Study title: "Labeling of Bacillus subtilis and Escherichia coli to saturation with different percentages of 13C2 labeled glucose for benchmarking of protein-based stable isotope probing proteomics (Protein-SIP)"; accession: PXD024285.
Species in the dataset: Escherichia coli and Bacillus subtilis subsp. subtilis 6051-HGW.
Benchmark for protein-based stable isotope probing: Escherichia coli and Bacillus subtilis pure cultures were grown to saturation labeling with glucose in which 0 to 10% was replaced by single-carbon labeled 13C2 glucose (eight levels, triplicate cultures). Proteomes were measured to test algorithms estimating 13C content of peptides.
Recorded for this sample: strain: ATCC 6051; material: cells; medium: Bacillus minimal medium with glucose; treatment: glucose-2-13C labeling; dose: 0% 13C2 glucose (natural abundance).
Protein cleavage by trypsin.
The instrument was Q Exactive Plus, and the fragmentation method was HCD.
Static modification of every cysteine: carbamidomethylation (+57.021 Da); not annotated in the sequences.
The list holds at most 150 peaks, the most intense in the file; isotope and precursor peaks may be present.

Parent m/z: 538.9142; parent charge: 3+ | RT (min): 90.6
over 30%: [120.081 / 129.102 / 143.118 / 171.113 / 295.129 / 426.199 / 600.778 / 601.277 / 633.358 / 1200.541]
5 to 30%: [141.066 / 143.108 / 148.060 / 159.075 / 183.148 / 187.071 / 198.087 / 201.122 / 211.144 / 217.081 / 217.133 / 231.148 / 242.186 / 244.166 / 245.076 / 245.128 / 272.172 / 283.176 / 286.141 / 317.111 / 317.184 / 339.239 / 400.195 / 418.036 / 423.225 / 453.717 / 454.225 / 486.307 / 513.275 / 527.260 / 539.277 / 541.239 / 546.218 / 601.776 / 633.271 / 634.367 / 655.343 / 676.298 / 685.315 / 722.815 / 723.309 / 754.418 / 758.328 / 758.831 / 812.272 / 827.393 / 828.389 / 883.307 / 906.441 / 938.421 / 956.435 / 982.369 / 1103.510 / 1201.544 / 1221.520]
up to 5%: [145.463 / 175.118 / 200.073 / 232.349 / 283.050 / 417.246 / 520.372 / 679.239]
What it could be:
1. VADEPFEGDPLKFE plus a sodium ion in place of a proton (+21.982 Da), site not determined, probability 90%
Protein match: Ferredoxin (fer, P50727) | Position in protein: 69-82 | Species: Bacillus subtilis
Fragment ions: 120.081: imm F, 143.118: a2, 148.060: y1, 159.075: int AD-28, 171.113: b2, 183.148: int PL-28, 187.071: int AD, 211.144: int PL, 217.081: int DE-28, 217.133: int PF-28, 242.186: int LK, 245.076: int DE, 245.128: int PF, 286.141: b3, 295.129: y2, 317.184: y5(2+), 339.239: int PLK, 423.225: y3, 486.307: int PLKF, 600.778: y10(2+), 601.277: y10(2+)+i, 601.776: y10(2+)+2i, 633.358: y5, 634.367: y5+i, 722.815: y12(2+), 758.328: y13(2+), 758.831: y13(2+)+i, 827.393: y7, 828.389: y7+i, 938.421: y8-18, 956.435: y8, 982.369: b9, 1103.510: y9, 1200.541: y10, 1201.544: y10+i